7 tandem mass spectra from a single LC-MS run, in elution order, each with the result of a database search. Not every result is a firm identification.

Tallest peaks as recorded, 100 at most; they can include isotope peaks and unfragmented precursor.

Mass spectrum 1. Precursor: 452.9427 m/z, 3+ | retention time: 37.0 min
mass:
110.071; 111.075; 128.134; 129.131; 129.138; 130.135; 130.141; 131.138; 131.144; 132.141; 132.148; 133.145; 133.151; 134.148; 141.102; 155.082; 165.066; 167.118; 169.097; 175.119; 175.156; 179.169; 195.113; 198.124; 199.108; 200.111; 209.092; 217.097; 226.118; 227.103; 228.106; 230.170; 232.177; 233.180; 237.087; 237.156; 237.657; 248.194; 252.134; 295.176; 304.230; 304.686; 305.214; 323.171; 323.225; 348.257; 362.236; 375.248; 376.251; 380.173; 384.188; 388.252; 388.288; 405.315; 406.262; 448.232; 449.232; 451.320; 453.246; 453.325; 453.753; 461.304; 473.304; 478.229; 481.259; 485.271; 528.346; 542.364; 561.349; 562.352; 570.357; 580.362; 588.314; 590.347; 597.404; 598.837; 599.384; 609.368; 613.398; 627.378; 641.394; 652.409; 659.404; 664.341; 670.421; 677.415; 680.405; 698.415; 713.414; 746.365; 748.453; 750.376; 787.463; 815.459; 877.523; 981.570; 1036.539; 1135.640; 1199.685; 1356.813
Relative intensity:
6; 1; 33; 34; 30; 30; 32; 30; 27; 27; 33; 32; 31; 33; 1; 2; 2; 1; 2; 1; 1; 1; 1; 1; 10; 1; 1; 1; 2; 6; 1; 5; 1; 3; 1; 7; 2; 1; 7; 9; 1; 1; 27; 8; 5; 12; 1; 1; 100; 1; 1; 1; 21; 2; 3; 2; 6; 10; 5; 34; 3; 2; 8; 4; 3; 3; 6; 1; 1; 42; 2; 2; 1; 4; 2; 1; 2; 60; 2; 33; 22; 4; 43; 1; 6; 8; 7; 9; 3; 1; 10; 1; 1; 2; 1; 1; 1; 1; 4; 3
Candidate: [+304.2071]-APPGAPE[-18.0106]K[+304.2071] (prob. 85%)
Peak identities:
128.134  reporter ion
129.131  reporter ion
129.138  reporter ion
130.135  reporter ion
130.141  reporter ion
131.138  reporter ion
131.144  reporter ion
132.141  reporter ion
132.148  reporter ion
133.145  reporter ion
133.151  reporter ion
134.148  reporter ion
141.102  int(AP-CO)
155.082  int(PG)
167.118  int(PP-CO)
169.097  int(AP)
195.113  int(PP)
209.092  int(PE[-18.0106])
226.118  int(PGA)
252.134  int(PPG)
305.214  tag ion
323.171  int(PPGA)
348.257  a1+
376.251  b1+
451.320  y1+
473.304  b2+
542.364  a3+
562.352  y2+
570.357  b3+
599.384  a4+
609.368  b4-H2O+
627.378  b4+
641.394  y3-H2O+
659.404  y3+
670.421  a5+
680.405  b5-H2O+
698.415  b5+
713.414  y4-NH3+
787.463  y5+
981.570  y7+
1356.813  prec+

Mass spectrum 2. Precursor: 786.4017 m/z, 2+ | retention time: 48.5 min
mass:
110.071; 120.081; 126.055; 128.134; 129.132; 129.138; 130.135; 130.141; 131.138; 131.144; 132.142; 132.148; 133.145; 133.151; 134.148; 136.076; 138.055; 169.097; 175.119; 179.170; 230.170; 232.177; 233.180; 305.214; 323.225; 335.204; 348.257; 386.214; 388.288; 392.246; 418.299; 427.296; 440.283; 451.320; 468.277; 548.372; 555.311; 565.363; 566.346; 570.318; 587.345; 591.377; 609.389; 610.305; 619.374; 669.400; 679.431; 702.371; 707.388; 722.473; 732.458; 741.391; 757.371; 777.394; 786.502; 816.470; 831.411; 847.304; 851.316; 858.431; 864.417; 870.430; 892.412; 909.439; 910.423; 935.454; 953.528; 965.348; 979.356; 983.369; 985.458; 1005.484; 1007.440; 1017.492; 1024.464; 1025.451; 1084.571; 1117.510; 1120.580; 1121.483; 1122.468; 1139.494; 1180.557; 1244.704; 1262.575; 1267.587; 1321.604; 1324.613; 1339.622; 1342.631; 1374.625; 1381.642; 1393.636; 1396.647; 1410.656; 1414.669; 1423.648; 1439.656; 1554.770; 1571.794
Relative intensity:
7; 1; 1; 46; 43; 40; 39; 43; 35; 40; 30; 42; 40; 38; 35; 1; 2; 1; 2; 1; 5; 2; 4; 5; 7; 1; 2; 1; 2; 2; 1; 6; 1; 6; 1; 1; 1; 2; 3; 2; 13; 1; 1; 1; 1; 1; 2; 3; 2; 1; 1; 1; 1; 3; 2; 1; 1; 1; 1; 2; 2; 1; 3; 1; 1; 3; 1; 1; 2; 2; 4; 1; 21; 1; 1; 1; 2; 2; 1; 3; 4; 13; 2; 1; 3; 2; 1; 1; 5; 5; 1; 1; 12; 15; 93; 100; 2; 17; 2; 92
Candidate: [+304.2071]-SYWEDNK[+304.2071] with a sodium ion in place of a proton (+21.982 Da); the site is not settled (prob. 40%)
Peak identities:
128.134  reporter ion
129.132  reporter ion
129.138  reporter ion
130.135  reporter ion
130.141  reporter ion
131.138  reporter ion
131.144  reporter ion
132.142  reporter ion
132.148  reporter ion
133.145  reporter ion
133.151  reporter ion
134.148  reporter ion
136.076  imm Y
305.214  tag ion
392.246  b1+
451.320  y1+
555.311  b2+
565.363  y2+
702.371  y3+
741.391  b3+
777.394  prec-H2O++
831.411  y4+
870.430  b4+
1007.440  b5+
1017.492  y5+
1121.483  b6+
1180.557  y6+
1571.794  prec+

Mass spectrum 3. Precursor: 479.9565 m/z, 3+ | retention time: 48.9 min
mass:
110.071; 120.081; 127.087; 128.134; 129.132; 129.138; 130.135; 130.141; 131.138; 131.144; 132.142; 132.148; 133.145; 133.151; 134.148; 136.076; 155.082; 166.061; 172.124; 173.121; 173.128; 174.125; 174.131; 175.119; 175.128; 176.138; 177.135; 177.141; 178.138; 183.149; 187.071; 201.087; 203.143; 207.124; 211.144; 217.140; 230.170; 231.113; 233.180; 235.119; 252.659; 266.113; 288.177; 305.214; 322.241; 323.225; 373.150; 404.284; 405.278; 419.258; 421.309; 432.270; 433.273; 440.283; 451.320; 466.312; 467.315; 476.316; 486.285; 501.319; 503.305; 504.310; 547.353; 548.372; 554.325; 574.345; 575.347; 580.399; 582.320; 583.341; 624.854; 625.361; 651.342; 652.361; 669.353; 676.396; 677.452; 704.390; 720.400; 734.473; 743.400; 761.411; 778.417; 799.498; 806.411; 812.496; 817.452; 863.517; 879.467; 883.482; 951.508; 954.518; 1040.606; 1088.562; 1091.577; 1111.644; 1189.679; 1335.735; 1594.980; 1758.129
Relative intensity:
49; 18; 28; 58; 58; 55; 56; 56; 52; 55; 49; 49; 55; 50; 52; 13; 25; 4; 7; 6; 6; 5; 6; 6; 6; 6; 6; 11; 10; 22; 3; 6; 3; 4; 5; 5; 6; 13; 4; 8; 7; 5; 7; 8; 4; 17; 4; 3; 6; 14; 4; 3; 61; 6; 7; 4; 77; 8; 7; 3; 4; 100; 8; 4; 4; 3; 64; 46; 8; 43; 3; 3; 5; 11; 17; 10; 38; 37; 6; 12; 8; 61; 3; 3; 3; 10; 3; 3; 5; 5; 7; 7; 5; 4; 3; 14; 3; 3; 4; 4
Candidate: not identified

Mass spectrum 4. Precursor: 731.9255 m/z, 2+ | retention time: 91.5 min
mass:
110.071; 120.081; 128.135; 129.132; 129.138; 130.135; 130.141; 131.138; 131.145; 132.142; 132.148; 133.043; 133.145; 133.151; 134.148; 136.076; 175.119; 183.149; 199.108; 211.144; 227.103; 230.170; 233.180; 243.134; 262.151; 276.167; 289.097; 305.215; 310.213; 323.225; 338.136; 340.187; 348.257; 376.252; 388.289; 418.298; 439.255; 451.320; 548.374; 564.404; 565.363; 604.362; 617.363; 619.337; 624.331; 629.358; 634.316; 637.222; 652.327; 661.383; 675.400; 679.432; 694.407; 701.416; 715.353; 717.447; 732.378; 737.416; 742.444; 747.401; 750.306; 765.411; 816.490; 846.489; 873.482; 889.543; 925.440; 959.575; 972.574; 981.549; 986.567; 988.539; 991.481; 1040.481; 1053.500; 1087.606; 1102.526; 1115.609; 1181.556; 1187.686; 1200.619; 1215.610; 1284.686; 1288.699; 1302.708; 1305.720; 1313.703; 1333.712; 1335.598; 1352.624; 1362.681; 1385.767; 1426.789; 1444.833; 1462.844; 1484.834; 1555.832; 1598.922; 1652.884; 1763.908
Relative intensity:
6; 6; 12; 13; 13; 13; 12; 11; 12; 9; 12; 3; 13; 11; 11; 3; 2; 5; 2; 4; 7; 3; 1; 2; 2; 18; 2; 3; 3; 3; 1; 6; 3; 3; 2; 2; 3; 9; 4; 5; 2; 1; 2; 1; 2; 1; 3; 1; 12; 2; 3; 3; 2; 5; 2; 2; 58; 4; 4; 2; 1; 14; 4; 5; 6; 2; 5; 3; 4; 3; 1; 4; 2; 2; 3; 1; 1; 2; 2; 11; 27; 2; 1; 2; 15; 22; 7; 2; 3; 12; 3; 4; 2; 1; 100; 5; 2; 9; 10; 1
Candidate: [+304.2071]-ADLLELIDTR (prob. 45%); else [+304.2071]-ADLLELLDTR (prob. 45%)
Peak identities (first sequence):
128.135  reporter ion
129.132  reporter ion
129.138  reporter ion
130.135  reporter ion
130.141  reporter ion
131.138  reporter ion
131.145  reporter ion
132.142  reporter ion
132.148  reporter ion
133.145  reporter ion
133.151  reporter ion
134.148  reporter ion
175.119  y1+
276.167  y2+
305.215  tag ion
348.257  a1+
376.252  b1+
604.362  b3+
617.363  y5+
717.447  b4+
846.489  b5+
959.575  b6+
972.574  y8+
1087.606  y9+
1187.686  b8+
1462.844  prec+

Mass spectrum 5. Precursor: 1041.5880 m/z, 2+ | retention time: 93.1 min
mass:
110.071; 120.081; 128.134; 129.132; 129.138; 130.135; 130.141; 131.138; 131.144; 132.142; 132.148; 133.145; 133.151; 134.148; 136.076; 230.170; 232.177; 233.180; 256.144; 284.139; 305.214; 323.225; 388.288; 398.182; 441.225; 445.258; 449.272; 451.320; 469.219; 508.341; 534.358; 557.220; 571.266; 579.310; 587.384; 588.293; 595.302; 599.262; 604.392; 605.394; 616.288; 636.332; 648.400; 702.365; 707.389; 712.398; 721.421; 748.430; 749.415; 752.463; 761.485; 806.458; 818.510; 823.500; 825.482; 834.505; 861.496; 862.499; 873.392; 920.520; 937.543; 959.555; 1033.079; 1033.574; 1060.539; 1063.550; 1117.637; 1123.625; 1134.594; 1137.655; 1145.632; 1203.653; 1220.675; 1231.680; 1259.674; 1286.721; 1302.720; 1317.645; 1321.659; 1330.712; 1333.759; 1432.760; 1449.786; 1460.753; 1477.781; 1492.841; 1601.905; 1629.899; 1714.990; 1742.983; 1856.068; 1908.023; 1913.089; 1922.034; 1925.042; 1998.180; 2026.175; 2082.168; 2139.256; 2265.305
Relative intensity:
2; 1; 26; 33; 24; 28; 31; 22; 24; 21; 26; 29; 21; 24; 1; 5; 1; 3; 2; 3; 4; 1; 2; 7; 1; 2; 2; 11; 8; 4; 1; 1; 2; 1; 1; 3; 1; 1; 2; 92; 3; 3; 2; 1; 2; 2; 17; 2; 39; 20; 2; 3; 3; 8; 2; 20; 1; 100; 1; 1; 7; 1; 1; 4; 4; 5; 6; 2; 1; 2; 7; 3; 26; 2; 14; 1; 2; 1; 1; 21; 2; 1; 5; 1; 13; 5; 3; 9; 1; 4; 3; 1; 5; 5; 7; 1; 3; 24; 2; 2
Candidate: [+304.2071]-Q[-17.0265]YGIIPWNAFPGK[+304.2071] (prob. 75%)
Peak identities:
120.081  imm F
128.134  reporter ion
129.132  reporter ion
129.138  reporter ion
130.135  reporter ion
130.141  reporter ion
131.138  reporter ion
131.144  reporter ion
132.142  reporter ion
132.148  reporter ion
133.145  reporter ion
133.151  reporter ion
134.148  reporter ion
136.076  imm Y
256.144  int(PW-CO)
284.139  int(PW)
305.214  tag ion
398.182  int(PWN)
451.320  y1+
469.219  int(PWNA)
508.341  y2+
579.310  b2+
587.384  y3-H2O+
605.394  y3+
616.288  int(PWNAF)
636.332  b3+
721.421  a4+
749.415  b4+
752.463  y4+
823.500  y5+
834.505  a5+
862.499  b5+
920.520  y6-NH3+
937.543  y6+
959.555  b6+
1033.079  prec-NH3++
1117.637  a7+
1123.625  y7+
1145.632  b7+
1203.653  y8-NH3+
1220.675  y8+
1231.680  a8+
1259.674  b8+
1302.720  a9+
1330.712  b9+
1333.759  y9+
1449.786  a10+
1460.753  b10-NH3+
1477.781  b10+
2082.168  prec+

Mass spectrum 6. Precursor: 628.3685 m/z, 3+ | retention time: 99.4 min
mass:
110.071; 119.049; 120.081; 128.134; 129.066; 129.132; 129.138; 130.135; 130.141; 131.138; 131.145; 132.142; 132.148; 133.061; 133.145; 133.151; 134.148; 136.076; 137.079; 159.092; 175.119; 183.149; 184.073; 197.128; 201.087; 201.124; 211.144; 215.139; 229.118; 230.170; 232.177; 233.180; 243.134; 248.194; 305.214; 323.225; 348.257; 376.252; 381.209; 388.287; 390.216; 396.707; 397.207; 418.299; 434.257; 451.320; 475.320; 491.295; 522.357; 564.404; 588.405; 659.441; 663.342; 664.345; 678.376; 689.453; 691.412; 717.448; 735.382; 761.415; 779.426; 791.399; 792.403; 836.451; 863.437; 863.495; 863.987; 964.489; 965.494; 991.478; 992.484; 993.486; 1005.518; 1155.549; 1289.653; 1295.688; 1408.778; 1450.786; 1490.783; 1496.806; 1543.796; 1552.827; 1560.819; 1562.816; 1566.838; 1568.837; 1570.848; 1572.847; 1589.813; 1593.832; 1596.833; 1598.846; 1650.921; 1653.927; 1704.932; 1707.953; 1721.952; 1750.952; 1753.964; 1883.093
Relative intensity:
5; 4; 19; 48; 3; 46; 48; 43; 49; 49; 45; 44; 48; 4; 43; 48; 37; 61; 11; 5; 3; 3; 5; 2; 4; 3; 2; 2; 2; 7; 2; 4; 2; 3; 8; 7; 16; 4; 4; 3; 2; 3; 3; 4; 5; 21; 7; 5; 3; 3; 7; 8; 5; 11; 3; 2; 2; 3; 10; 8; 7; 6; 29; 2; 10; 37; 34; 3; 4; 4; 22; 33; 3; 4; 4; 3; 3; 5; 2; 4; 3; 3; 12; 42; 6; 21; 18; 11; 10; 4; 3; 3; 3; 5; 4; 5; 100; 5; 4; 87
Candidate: no peptide assigned

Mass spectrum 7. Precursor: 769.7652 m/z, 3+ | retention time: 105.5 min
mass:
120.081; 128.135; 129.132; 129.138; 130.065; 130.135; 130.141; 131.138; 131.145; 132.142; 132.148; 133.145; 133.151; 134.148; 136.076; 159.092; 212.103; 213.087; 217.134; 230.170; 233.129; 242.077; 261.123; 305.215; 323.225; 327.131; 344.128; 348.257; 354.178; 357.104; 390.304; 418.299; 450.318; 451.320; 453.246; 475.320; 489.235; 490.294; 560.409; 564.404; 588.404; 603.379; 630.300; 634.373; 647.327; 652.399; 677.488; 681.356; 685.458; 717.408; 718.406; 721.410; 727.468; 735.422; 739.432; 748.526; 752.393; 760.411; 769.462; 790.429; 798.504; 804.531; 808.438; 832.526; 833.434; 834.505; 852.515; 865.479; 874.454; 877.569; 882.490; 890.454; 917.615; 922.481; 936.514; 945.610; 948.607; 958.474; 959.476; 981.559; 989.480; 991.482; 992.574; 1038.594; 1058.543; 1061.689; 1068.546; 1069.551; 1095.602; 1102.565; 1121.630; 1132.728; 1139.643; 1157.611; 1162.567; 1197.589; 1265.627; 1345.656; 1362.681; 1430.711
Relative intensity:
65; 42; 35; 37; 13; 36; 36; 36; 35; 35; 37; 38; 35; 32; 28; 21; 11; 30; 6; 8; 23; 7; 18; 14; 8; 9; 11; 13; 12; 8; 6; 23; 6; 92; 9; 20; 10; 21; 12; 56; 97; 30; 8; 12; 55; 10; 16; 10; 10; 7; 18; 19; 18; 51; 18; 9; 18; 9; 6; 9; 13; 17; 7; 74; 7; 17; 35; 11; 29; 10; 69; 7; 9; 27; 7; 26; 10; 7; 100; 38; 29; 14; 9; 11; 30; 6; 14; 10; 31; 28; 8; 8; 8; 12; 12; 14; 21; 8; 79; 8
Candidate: [+304.2071]-IGLPFIPYLDNLPNFNR (prob. 99%)
Peak identities:
120.081  imm F
128.135  reporter ion
129.132  reporter ion
129.138  reporter ion
130.135  reporter ion
130.141  reporter ion
131.138  reporter ion
131.145  reporter ion
132.142  reporter ion
132.148  reporter ion
133.145  reporter ion
133.151  reporter ion
134.148  reporter ion
136.076  imm Y
305.215  tag ion
390.304  a1+
418.299  b1+
475.320  b2+
489.235  int(PYLD)
560.409  a3+
588.404  b3+
630.300  y5-NH3+
647.327  y5+
685.458  b4+
760.411  y6+
804.531  a5+
832.526  b5+
874.454  y7+
917.615  a6+
945.610  b6+
989.480  y8+
1102.565  y9+
1265.627  y10+
1345.656  y11-NH3+
1362.681  y11+

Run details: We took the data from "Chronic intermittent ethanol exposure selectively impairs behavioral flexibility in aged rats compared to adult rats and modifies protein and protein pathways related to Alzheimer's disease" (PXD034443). The sample material stems from Rattus norvegicus. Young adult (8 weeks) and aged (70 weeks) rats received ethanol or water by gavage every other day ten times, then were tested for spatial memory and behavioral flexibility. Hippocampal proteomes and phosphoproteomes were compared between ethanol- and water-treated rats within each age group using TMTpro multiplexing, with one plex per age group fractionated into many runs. Conditions of this sample: material: hippocampus; time: aged (70 weeks old at start); tmt mix: ethanol gavage and water gavage rats; fraction: 1. The proteins had been digested by trypsin. Instrument: Q Exactive HF.